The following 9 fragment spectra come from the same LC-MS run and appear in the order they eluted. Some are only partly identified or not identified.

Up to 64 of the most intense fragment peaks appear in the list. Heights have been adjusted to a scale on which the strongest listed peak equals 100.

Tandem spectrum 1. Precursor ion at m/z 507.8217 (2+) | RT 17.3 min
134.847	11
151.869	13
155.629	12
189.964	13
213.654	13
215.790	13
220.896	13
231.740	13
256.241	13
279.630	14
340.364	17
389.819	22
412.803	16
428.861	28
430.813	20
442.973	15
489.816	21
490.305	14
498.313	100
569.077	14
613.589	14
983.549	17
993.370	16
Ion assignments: none made
Peptide call: none found

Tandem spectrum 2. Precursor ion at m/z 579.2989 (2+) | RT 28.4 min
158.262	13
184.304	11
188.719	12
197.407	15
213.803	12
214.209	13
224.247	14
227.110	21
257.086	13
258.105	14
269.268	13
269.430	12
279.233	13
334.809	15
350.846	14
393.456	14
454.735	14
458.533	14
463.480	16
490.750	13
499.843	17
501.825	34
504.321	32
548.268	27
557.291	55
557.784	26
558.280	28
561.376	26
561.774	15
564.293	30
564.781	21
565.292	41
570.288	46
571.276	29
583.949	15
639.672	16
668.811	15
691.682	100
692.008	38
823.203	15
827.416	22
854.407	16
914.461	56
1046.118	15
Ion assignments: none made
Peptide call: no peptide assigned

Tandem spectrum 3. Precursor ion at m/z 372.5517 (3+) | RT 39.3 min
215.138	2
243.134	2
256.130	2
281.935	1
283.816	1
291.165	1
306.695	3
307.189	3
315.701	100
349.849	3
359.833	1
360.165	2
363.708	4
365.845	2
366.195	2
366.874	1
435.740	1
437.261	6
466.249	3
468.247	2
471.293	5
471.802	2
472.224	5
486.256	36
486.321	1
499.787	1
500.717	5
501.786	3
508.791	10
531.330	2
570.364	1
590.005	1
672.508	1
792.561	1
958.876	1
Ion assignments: 315.701 -> y5++, 486.256 -> b4, 437.261 -> y7++, 501.786 -> y8++, 307.189 -> y5-NH3++, 306.695 -> y5-H2O++, 468.247 -> b4-H2O, 215.138 -> a2, 243.134 -> b2, 435.740 -> b7++, 366.874 -> prec-NH3+++, 291.165 -> b5-H2O++, 499.787 -> b8++
Peptide call: LEKDLRDKV, probability 95%

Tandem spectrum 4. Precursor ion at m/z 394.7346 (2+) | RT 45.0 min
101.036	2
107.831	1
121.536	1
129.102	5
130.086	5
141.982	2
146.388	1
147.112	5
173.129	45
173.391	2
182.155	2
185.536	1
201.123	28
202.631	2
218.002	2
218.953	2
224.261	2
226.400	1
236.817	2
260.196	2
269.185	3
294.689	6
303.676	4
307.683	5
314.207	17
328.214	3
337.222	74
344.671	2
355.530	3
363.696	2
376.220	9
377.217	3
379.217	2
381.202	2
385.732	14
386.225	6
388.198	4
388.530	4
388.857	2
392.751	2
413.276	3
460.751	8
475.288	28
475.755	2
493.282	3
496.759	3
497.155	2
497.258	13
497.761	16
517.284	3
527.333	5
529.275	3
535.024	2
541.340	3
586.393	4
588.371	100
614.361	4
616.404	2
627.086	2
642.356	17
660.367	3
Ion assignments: 475.288 -> y5, 642.356 -> b7, 385.732 -> prec-H2O++, 386.225 -> prec-NH3++, 130.086 -> y1-NH3, 147.112 -> y1, 129.102 -> y1-H2O, 614.361 -> a7, 660.367 -> y7, 529.275 -> b6, 260.196 -> y2, 202.631 -> y4++
Peptide call: KQGASGIK, probability 35%

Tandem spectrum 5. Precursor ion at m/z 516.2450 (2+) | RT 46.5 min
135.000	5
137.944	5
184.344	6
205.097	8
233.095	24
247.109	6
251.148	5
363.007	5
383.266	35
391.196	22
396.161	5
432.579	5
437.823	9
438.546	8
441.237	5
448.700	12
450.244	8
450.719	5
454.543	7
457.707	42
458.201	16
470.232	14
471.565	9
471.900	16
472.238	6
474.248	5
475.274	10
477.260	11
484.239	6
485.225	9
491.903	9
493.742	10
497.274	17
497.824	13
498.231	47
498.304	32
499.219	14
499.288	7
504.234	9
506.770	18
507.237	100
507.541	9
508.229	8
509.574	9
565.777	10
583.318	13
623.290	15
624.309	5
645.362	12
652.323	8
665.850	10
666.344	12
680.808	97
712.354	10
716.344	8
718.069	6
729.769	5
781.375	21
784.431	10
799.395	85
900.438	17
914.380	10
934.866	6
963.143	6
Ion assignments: 507.237 -> prec-H2O++, 799.395 -> y7, 457.707 -> b8++, 233.095 -> b2, 391.196 -> y7-H2O++, 781.375 -> y7-H2O, 900.438 -> y8, 470.232 -> y4, 583.318 -> y5, 448.700 -> b8-H2O++, 712.354 -> y6, 205.097 -> a2, 450.719 -> y8++
Peptide call: MTSEIHNTV, probability 98%

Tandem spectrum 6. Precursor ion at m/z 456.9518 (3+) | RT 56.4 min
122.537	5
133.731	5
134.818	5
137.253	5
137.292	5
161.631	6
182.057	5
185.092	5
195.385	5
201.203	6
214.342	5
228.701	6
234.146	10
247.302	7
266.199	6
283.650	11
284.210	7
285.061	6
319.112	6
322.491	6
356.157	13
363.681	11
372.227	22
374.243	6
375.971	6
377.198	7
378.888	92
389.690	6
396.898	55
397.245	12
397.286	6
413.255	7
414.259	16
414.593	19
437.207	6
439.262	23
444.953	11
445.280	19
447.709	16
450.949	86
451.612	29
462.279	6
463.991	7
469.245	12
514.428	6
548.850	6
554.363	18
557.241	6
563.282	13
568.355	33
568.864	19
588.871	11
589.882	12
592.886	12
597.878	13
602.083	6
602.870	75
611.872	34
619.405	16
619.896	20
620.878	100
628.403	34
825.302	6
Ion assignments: 450.949 -> prec-H2O+++, 602.870 -> b11-H2O++, 611.872 -> b11++, 628.403 -> y11++, 568.355 -> b10++, 619.896 -> y11-NH3++, 619.405 -> y11-H2O++, 469.245 -> b4, 592.886 -> y10++, 234.146 -> y2, 462.279 -> b8++, 185.092 -> b2
Peptide call: [Acetyl]-AAQRLGKRVLSK, probability 55%

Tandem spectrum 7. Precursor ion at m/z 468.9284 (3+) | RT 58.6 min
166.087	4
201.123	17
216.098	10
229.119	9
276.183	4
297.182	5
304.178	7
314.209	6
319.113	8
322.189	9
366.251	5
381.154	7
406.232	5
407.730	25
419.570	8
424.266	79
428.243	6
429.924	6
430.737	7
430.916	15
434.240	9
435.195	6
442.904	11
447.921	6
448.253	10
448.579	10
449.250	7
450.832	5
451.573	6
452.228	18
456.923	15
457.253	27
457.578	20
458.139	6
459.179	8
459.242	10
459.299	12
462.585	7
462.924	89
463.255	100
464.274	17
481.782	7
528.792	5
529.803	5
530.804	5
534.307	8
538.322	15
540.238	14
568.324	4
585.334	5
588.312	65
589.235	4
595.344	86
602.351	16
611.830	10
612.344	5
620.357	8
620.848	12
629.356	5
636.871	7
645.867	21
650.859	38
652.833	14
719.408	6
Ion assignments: 463.255 -> prec-NH3+++, 462.924 -> prec-H2O+++, 595.344 -> y10++, 424.266 -> y7++, 645.867 -> y11++, 201.123 -> int. ID-CO, 430.916 -> y11+++, 538.322 -> y9++, 540.238 -> b5-H2O, 216.098 -> b2, 611.830 -> b11-NH3++, 229.119 -> int. ID, 481.782 -> y8++, 529.803 -> y9-NH3++, 166.087 -> y1
Peptide call: NTNIDGRRKIAF, probability 98%

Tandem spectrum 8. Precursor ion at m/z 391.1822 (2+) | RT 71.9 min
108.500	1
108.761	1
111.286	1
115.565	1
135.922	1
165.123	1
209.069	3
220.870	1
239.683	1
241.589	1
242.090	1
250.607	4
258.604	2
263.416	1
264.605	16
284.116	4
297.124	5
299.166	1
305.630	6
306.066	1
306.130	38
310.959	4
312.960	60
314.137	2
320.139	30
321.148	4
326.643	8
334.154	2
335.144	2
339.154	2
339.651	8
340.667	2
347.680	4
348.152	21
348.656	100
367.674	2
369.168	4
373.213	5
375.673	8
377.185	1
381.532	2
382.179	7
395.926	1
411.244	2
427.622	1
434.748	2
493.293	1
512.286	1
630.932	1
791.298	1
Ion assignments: none made
Peptide call: no peptide assigned

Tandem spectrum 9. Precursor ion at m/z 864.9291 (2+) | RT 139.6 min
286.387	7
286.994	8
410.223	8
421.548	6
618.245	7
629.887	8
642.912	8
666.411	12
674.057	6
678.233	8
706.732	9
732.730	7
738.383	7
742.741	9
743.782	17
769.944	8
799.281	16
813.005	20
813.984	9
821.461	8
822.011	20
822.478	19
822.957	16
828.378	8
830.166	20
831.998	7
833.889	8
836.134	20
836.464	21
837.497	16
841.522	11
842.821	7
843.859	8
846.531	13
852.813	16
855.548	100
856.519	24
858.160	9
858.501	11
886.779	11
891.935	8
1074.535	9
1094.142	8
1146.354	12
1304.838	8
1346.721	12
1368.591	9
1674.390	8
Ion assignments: none made
Peptide call: no peptide assigned

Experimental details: The sample was obtained from Homo sapiens. Sample details: material: peripheral blood mononuclear cells; clinical group: acute myeloid leukemia; extract: HLA-bound peptides (immunoprecipitation). These peptides were analyzed without prior protease digestion. For these spectra the fragmentation method was CID.